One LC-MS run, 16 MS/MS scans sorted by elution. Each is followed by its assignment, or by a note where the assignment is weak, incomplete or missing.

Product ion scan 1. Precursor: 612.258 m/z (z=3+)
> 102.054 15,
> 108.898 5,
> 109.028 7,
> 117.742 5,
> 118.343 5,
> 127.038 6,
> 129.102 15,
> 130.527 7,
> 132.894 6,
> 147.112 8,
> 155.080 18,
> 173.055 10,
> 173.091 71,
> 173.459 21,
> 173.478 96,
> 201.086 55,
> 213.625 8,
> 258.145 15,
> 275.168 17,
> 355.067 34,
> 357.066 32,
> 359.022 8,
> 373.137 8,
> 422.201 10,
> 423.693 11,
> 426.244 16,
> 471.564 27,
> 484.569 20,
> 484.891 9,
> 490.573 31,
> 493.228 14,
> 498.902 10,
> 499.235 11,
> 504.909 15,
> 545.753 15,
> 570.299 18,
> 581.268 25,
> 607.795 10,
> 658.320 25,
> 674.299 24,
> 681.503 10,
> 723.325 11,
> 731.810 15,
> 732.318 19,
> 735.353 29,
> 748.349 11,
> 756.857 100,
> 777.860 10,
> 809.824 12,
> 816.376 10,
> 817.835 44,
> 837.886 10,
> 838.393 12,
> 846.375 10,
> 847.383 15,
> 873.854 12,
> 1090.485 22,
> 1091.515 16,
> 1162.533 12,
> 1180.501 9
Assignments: 102.054 [imm(E)], 129.102 [y1-H2O], 147.112 [y1], 173.091 [a2], 201.086 [b2], 258.145 [y2-NH3], 275.168 [y2], 373.137 [b4], 545.753 [y10^2], 581.268 [y11^2], 674.299 [y13^2], 731.810 [y14^2], 817.835 [y16^2], 873.854 [y17-NH3^2], 1090.485 [y10]
Assignment: AEGDN(+0.98)GEAGGEEEKADQK
Confidence in the match: 80%

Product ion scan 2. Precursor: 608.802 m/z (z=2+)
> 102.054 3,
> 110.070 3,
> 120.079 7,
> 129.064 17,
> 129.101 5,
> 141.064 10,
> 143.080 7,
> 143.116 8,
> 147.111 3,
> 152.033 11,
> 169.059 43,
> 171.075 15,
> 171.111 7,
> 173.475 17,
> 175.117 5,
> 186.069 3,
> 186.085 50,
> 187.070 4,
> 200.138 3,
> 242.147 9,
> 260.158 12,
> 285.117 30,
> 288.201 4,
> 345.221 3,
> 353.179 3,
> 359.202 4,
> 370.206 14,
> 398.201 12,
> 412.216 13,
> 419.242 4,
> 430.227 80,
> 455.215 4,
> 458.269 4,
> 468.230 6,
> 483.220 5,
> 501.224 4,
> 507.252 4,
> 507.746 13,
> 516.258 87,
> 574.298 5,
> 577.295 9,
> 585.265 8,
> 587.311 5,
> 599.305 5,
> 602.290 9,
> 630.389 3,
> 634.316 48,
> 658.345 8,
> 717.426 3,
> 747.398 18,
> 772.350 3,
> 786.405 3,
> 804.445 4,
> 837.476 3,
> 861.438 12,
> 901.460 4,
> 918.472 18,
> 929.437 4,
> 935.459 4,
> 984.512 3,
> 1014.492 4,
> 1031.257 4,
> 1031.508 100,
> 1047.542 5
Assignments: 120.079 [imm(F)], 129.101 [y1-H2O], 143.080 [int P(+15.99)G-CO], 143.116 [int IG-CO], 147.111 [y1], 169.059 [b2-NH3], 171.075 [int P(+15.99)G], 171.111 [int IG], 186.085 [b2], 242.147 [y2-H2O], 260.158 [y2], 285.117 [int P(+15.99)GN], 398.201 [int P(+15.99)GNI], 412.216 [y4-H2O], 430.227 [y4], 507.746 [y10-NH3^2], 516.258 [y10^2], 577.295 [y5], 602.290 [int P(+15.99)GNIGF], 634.316 [y6], 747.398 [y7], 861.438 [y8], 918.472 [y9], 1014.492 [y10-NH3], 1031.508 [y10]
Assignment: GQP(+15.99)GNIGFP(+15.99)GP(+15.99)K
Confidence in the match: 75%

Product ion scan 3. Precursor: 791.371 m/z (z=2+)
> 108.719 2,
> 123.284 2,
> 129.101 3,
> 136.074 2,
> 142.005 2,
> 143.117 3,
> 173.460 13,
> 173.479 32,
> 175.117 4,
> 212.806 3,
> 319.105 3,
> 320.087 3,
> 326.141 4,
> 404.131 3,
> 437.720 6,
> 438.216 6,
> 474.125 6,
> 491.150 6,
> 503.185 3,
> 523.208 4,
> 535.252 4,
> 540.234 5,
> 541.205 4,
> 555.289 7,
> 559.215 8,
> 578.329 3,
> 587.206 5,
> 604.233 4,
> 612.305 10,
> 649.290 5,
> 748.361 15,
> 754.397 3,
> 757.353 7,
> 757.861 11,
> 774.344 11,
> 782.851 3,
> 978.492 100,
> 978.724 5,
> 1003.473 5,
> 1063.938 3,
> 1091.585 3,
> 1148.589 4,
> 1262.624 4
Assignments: 175.117 [y1], 319.105 [int GM(+15.99)N], 320.087 [b3], 474.125 [b5-NH3], 491.150 [b5], 540.234 [b6-CH4SO], 555.289 [y5], 587.206 [b6-NH3], 604.233 [b6], 612.305 [y6], 782.851 [precursor-NH3^2], 978.492 [y10], 1091.585 [y11], 1148.589 [y12], 1262.624 [y13]
Assignment: DGM(+15.99)NGLP(+15.99)GPVGP(+15.99)P(+15.99)GPR
Confidence in the match: 15%
Not ruled out: DGM(+15.99)NGLP(+15.99)GPVGPP(+15.99)GP(+15.99)R (confidence 15%)

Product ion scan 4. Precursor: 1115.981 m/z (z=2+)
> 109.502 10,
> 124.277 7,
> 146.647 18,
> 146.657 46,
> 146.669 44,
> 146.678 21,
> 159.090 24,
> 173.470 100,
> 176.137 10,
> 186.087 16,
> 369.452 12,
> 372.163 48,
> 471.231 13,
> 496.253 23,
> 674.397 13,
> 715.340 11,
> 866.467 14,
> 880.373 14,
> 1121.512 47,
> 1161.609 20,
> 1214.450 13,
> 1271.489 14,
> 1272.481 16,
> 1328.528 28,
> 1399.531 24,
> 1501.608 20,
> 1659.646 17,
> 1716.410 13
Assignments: 159.090 [imm(W)], 186.087 [b2], 372.163 [b3], 471.231 [b4], 496.253 [y4], 880.373 [y17^2], 1271.489 [y11], 1328.528 [y12]
Assignment: GQWVTGTTAGGC(+57.02)SNNQDSFSR via the M+1 peak
Confidence in the match: 70%
Not ruled out: GQWVTGTTAGGC(+57.02)SNN(+0.98)QDSFSR (confidence 10%); GQWVTGTTAGGC(+57.02)SN(+0.98)NQDSFSR (confidence 5%)
Taxon: Labeo rohita

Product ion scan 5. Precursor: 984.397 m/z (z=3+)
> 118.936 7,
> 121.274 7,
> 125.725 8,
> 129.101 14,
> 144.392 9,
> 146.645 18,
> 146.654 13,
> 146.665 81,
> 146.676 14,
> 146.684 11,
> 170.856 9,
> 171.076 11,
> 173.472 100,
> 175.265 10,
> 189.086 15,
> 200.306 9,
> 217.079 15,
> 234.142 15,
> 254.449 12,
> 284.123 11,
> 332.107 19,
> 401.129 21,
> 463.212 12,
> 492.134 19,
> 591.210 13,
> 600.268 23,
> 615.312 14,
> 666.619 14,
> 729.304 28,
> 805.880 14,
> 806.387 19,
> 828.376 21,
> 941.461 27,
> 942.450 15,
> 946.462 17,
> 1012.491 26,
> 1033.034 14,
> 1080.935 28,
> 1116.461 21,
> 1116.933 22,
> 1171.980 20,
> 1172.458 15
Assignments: 129.101 [y1-H2O], 189.086 [a2], 217.079 [b2], 234.142 [y2], 332.107 [b3], 463.212 [y5], 492.134 [b4], 591.210 [b5], 600.268 [y6], 729.304 [y7], 805.880 [y15^2], 806.387 [y15^2+i], 828.376 [y8], 941.461 [y9], 1012.491 [y10], 1080.935 [y19^2], 1116.461 [y20^2], 1171.980 [y21-NH3^2]
Assignment: SEDC(+57.02)VQAC(+57.02)C(+57.02)DDPNC(+57.02)NLALVEHGGDSK via the M+1 peak
Confidence in the match: 99%
Matched intensity: 43%
Bonds covered: 14 of 25
Order taken from the database: S1-E2, C8-D11, P12-L16, G22-D24, S25-K26

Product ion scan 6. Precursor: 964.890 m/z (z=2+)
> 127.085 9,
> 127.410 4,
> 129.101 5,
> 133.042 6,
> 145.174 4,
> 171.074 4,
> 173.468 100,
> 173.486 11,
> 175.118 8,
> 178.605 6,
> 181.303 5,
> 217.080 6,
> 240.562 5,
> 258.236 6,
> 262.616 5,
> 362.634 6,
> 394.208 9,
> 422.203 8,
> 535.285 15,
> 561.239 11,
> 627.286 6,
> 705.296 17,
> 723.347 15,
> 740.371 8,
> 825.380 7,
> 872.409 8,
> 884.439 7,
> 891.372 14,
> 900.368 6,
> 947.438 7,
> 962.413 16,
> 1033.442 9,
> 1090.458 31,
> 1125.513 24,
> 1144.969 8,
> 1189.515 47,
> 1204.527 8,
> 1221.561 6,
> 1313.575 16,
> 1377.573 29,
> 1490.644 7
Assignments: 133.042 [imm(C(cam))], 175.118 [y1], 217.080 [b2], 561.239 [y4], 705.296 [y6], 891.372 [y7], 962.413 [y8], 1033.442 [y9], 1090.458 [y10]
Assignment: SEC(+57.02)C(+57.02)STLGAAWGSPC(+57.02)ER via the M+1 peak
Confidence in the match: 99%
Matched intensity: 22%
Bonds covered: 8 of 16
Taxon: Labeo rohita
Order taken from the database: S1-E2, C3-L7, G12-S13, P14-E16

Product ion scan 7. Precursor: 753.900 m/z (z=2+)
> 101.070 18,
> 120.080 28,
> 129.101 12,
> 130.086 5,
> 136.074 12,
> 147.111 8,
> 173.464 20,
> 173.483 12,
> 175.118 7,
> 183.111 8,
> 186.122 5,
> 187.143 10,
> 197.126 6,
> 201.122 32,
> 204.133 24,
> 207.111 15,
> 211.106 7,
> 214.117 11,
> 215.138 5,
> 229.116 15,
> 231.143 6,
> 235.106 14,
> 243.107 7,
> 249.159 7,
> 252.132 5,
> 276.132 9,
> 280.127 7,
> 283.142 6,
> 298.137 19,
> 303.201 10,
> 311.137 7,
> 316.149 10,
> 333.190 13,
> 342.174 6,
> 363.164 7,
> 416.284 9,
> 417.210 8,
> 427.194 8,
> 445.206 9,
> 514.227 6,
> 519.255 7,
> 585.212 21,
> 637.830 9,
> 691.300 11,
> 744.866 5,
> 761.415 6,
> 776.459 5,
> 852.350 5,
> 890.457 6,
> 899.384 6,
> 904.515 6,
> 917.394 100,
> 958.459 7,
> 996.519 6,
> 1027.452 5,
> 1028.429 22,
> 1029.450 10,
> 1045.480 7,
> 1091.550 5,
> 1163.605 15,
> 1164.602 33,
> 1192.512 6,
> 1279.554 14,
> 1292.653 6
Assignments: 101.070 [imm(Q)], 120.080 [imm(F)], 129.101 [y1-H2O], 130.086 [y1-NH3], 147.111 [y1], 186.122 [y2-H2O], 187.143 [a2], 197.126 [b2-H2O], 204.133 [y2], 215.138 [b2], 303.201 [y3], 416.284 [y4], 776.459 [y7], 904.515 [y8], 1292.653 [y12]
Assignment: LTSN(+0.98)GEQFNVLVGK
Confidence in the match: 65%
Not ruled out: LTSNGEQFNVLVGK via the M+1 peak (confidence 20%)

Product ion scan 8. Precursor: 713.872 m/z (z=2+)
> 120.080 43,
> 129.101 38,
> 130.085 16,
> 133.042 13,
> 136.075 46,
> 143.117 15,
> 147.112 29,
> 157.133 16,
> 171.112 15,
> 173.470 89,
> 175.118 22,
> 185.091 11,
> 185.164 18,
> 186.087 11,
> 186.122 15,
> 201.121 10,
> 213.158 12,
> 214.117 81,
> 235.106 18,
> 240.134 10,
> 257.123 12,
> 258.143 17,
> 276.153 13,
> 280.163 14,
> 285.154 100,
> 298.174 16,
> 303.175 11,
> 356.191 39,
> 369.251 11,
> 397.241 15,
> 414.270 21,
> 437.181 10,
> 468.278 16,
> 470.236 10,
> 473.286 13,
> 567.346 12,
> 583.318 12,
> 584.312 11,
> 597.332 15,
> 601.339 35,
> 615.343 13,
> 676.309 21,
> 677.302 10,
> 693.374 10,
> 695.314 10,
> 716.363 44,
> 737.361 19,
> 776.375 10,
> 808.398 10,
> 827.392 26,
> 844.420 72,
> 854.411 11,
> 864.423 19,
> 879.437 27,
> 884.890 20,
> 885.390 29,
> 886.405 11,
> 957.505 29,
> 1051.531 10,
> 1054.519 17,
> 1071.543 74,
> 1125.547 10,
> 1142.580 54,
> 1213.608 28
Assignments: 143.117 [int VA-CO], 171.112 [int VA], 175.118 [y1], 186.087 [int AN], 186.122 [a2], 214.117 [b2], 257.123 [int AAN], 285.154 [b3], 303.175 [y2], 356.191 [b4], 470.236 [b5], 473.286 [y4], 583.318 [b6], 584.312 [y5-NH3], 601.339 [y5], 716.363 [y6], 808.398 [b8-H2O], 827.392 [y7-NH3], 844.420 [y7], 957.505 [y8], 1054.519 [y9-NH3], 1071.543 [y9], 1125.547 [y10-NH3], 1142.580 [y10], 1213.608 [y11]
Assignment: (+43.01)-AVAANIQDQGLQR
Confidence in the match: 90%
Matched intensity: 50%
Bonds covered: 10 of 12
Order taken from the database: A1-V2, G10-L11

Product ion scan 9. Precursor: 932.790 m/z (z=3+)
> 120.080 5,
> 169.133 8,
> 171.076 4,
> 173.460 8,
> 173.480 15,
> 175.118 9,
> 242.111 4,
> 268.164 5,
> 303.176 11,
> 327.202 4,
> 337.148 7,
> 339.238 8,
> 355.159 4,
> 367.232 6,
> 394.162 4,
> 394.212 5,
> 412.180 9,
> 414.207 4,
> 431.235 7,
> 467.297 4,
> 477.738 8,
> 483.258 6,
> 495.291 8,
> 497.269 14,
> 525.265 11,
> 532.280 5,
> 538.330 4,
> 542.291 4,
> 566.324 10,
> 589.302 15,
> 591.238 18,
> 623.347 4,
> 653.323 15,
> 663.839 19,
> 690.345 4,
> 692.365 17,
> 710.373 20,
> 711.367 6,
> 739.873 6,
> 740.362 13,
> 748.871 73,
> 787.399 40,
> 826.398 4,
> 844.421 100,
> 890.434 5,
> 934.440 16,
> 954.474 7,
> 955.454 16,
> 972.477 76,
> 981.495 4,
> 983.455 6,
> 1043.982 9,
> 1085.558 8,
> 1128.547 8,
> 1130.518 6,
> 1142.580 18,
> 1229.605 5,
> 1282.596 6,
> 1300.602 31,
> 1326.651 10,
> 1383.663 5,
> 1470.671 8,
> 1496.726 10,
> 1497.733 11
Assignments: 120.080 [imm(F)], 171.076 [int P(+15.99)G], 175.118 [y1], 242.111 [int GPS], 268.164 [b3], 303.176 [y3], 339.238 [a4], 355.159 [int P(+15.99)GPS], 367.232 [b4], 394.212 [y8^2], 412.180 [int P(+15.99)GPSG], 414.207 [y4-NH3], 431.235 [y4], 467.297 [a6], 477.738 [y10-H2O^2], 495.291 [b6], 525.265 [int P(+15.99)GPSGI], 532.280 [y5], 538.330 [a7], 566.324 [b7], 589.302 [y6], 591.238 [int P(+15.99)GTFGD], 623.347 [b8], 663.839 [y14^2], 690.345 [y7], 692.365 [b9-H2O], 710.373 [b9], 739.873 [y16-H2O^2], 740.362 [y16-NH3^2], 748.871 [y16^2], 787.399 [y8], 826.398 [y9-H2O], 844.421 [y9], 954.474 [y10-H2O], 955.454 [y10-NH3], 972.477 [y10], 981.495 [b12], 1043.982 [y22^2], 1085.558 [y11], 1128.547 [b13], 1142.580 [y12], 1229.605 [y13], 1282.596 [b15-H2O], 1300.602 [b15], 1326.651 [y14], 1383.663 [y15], 1470.671 [b17], 1496.726 [y16], 1497.733 [y16+i]
Assignment: LGPVGAAGSP(+15.99)GTFGDP(+15.99)GPSGIQGPTGTQGAR
Confidence in the match: 70%

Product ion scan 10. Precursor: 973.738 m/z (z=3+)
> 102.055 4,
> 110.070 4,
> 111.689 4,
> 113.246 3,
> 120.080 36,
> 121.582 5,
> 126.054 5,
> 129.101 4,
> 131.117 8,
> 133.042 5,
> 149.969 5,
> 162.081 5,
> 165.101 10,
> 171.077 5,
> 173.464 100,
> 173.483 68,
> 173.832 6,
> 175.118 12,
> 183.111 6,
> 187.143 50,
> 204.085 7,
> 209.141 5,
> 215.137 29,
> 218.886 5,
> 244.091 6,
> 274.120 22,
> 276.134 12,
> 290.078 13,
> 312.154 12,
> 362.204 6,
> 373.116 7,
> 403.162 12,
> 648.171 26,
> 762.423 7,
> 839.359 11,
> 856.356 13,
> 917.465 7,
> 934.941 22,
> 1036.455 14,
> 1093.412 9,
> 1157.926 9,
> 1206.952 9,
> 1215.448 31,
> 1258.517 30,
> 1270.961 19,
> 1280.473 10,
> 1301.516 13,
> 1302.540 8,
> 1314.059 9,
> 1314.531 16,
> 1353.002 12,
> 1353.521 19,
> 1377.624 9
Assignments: 102.055 [imm(E)], 110.070 [imm(H)], 133.042 [imm(C(cam))], 175.118 [y1], 274.120 [b2], 403.162 [b3], 934.941 [y18^2], 1036.455 [y9], 1258.517 [y23^2], 1314.059 [y24-H2O^2], 1314.531 [y24-NH3^2], 1377.624 [y13]
Assignment: IC(+57.02)EPC(+57.02)DC(+57.02)DPHGSLNGGLC(+57.02)DSATDVLR via the M+1 peak
Confidence in the match: 55%

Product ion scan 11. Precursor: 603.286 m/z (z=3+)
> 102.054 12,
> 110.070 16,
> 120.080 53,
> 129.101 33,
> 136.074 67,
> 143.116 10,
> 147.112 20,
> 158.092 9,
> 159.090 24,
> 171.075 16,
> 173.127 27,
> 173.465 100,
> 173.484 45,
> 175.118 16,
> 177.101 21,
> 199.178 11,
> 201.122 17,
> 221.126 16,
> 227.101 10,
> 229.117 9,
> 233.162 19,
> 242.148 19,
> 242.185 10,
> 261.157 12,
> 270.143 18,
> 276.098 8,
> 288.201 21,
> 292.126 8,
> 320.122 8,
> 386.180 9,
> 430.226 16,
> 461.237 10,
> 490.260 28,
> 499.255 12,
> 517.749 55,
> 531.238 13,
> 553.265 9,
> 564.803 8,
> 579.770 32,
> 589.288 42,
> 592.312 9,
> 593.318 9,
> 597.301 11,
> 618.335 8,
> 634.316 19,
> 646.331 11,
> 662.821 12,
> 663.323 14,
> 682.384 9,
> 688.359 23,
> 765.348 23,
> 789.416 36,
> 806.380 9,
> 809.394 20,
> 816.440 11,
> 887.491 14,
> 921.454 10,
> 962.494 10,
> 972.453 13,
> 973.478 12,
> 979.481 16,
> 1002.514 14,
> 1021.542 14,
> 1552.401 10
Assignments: 110.070 [imm(H)], 120.080 [imm(F)], 129.101 [y1-H2O], 136.074 [imm(Y)], 147.112 [y1], 221.126 [a2], 386.180 [b3], 461.237 [y4], 589.288 [y6], 618.335 [a5], 646.331 [b5], 688.359 [y7], 809.394 [b6], 972.453 [b7]
Assignment: TFHIFYYM(+15.99)VAGAQDK via the M+1 peak
Confidence in the match: 90%
Matched intensity: 28%
Bonds covered: 8 of 14
Taxon: Labeo rohita
Order taken from the database: T1-H3, I4-F5, A10-G11, A12-D14

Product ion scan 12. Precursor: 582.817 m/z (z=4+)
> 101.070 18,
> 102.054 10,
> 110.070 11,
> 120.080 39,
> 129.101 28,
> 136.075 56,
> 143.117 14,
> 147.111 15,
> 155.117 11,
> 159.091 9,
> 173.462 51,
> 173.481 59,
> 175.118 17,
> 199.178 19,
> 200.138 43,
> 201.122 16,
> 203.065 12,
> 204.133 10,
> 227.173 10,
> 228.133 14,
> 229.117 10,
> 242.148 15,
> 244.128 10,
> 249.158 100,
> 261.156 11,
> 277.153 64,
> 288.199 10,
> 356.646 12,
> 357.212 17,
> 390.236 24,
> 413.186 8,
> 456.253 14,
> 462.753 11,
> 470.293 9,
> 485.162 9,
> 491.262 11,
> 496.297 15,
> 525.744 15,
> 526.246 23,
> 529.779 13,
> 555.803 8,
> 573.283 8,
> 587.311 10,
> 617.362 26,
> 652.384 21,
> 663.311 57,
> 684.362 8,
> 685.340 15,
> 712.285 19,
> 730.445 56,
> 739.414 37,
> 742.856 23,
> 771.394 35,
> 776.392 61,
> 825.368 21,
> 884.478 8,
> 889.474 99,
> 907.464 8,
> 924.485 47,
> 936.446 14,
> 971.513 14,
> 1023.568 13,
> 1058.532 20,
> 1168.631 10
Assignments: 101.070 [imm(Q)], 110.070 [imm(H)], 120.080 [imm(F)], 175.118 [y1], 228.133 [int GVA], 244.128 [b2], 288.199 [y2], 357.212 [b3], 462.753 [y9^2], 470.293 [b4], 496.297 [y4], 555.803 [y11^2], 617.362 [b5], 652.384 [y6], 685.340 [y14^2], 730.445 [b6], 739.414 [y7], 742.856 [y15^2], 907.464 [y9-NH3], 924.485 [y9], 1023.568 [y10]
Assignment: KDIIFLIDGSDSVGQSGVAHIR via the M+1 peak
Confidence in the match: 99%
Matched intensity: 28%
Bonds covered: 15 of 21
Order taken from the database: K1-D2, G9-D11, G14-Q15, G17-V18, A19-H20

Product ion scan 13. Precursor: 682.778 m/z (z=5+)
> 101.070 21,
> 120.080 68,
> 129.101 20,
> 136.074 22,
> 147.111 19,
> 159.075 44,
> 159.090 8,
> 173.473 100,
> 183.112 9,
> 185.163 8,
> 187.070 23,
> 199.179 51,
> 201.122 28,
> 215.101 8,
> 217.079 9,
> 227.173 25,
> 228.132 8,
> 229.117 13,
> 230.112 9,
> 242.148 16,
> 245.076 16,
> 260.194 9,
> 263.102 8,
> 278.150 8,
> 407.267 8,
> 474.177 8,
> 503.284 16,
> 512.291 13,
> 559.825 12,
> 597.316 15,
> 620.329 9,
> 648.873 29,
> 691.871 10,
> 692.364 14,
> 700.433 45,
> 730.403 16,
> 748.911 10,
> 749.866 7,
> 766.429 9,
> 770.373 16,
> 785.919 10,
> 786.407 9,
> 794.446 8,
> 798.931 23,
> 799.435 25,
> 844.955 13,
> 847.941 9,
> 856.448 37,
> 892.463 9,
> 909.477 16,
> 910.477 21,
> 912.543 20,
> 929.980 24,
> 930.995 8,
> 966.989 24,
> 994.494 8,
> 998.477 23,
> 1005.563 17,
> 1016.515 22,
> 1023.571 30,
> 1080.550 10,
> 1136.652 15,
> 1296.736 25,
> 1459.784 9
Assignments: 101.070 [imm(Q)], 120.080 [imm(F)], 129.101 [y1-H2O], 136.074 [imm(Y)], 147.111 [y1], 159.075 [int AS], 183.112 [int SL-H2O], 199.179 [a2], 201.122 [int SL], 215.101 [int VD], 217.079 [int DE-CO], 227.173 [b2], 228.132 [int QV], 229.117 [int EV], 230.112 [int TQ], 242.148 [int LQ], 245.076 [int DE], 260.194 [y2], 407.267 [y3], 474.177 [int DETQ], 503.284 [b10-H2O^2], 512.291 [b10^2], 559.825 [b11-H2O^2], 597.316 [int PEVASL], 648.873 [y11^2], 700.433 [y6], 730.403 [y12^2], 766.429 [b7], 785.919 [y13-NH3^2], 844.955 [y14^2], 909.477 [y15^2], 966.989 [y16^2], 1005.563 [b10-H2O], 1016.515 [y17^2], 1023.571 [b10], 1080.550 [y18^2], 1136.652 [b11], 1296.736 [y11], 1459.784 [y12]
Assignment: LLQGKPEVASLLQVDETQYPFSHKPPVFIK via the M+1 peak
Confidence in the match: 99%
Matched intensity: 63%
Bonds covered: 15 of 29
Taxon: Labeo rohita
Order taken from the database: Q3-E7, V8-S10, T17-Q18, P20-K24, P25-V27

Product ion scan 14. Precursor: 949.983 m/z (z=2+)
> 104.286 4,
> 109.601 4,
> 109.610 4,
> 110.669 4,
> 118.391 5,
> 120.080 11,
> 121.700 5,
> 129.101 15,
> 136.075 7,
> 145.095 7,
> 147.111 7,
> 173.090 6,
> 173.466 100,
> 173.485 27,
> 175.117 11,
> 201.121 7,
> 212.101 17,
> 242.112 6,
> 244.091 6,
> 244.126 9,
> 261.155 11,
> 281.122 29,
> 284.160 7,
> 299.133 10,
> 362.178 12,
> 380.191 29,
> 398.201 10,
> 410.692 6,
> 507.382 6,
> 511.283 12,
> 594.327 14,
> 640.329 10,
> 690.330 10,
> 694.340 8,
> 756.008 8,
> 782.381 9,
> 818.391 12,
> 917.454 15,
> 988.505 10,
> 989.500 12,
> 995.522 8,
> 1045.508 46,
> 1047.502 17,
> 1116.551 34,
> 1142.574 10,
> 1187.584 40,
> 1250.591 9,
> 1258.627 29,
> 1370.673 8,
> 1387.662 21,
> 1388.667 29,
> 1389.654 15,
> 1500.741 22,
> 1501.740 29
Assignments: 175.117 [y1], 212.101 [b2], 281.122 [b3-H2O], 284.160 [int PSV], 299.133 [b3], 380.191 [b4-H2O], 398.201 [b4], 511.283 [b5], 640.329 [b6], 690.330 [y6], 694.340 [y14^2], 818.391 [y7], 917.454 [y8], 1045.508 [y10], 1116.551 [y11], 1187.584 [y12], 1258.627 [y13], 1387.662 [y14], 1388.667 [y14+i], 1500.741 [y15], 1501.740 [y15+i]
Assignment: NPSVLEAAAGAVQNLC(+57.02)AGR via the M+1 peak
Confidence in the match: 99%
Matched intensity: 53%
Bonds covered: 12 of 18
Order taken from the database: N1-P2, G10-A11, N14-G18

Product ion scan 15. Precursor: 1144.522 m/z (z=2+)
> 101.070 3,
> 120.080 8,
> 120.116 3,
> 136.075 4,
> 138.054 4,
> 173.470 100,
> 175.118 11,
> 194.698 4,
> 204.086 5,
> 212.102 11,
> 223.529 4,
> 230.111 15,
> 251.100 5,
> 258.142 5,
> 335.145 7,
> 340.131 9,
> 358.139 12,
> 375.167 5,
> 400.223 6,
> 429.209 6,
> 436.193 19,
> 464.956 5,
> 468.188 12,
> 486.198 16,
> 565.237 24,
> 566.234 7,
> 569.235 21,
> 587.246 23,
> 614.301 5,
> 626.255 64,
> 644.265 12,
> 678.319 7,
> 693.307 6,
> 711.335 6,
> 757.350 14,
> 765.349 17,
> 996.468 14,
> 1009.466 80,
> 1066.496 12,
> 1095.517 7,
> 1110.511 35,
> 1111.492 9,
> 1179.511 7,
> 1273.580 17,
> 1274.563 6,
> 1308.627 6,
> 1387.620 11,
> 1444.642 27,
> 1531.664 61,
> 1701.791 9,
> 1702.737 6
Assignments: 101.070 [imm(Q)], 120.080 [imm(F)], 136.075 [imm(Y)], 175.118 [y1], 212.102 [int TQ-H2O], 230.111 [int TQ], 258.142 [int GIS], 335.145 [y2], 340.131 [b3-H2O], 358.139 [b3], 436.193 [y3], 468.188 [b4-H2O], 486.198 [b4], 565.237 [y4], 569.235 [b5-H2O], 587.246 [b5], 626.255 [b6-H2O], 644.265 [b6], 678.319 [y5], 757.350 [b7], 765.349 [y6], 1009.466 [y8], 1110.511 [y9], 1273.580 [y10], 1387.620 [y11], 1444.642 [y12], 1531.664 [y13], 1701.791 [y15]
Assignment: C(+39.99)LTQTGISGNYTPFSLETC(+57.02)R
Confidence in the match: 70%

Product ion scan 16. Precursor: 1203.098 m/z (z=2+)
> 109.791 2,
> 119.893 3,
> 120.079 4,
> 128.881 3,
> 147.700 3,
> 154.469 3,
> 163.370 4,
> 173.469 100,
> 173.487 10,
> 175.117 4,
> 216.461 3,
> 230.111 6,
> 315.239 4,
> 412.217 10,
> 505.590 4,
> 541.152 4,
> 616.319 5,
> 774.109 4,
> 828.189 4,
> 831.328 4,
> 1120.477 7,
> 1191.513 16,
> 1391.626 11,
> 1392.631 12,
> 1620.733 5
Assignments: 175.117 [y1], 230.111 [b3], 412.217 [b5-H2O], 616.319 [y5], 1120.477 [y9], 1191.513 [y10], 1391.626 [y12], 1392.631 [y12+i]
Assignment: SAALSLLEDISIAETNC(+57.02)PWGTR via the M+1 peak
Confidence in the match: 90%
Matched intensity: 30%
Bonds covered: 6 of 21
Order taken from the database: S1-A3, L4-I10, S11-I12, E14-C17, P18-T21

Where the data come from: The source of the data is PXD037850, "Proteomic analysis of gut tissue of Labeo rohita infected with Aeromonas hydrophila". In terms of species, the sample is from Labeo rohita. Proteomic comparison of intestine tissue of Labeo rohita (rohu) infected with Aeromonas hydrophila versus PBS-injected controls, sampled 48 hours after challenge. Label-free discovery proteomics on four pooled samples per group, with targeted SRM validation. Conditions of this sample: material: intestine tissue; treatment: vehicle (PBS injection); time: 48 hours post infection. Protease used: trypsin. Measured on Orbitrap Fusion (HCD).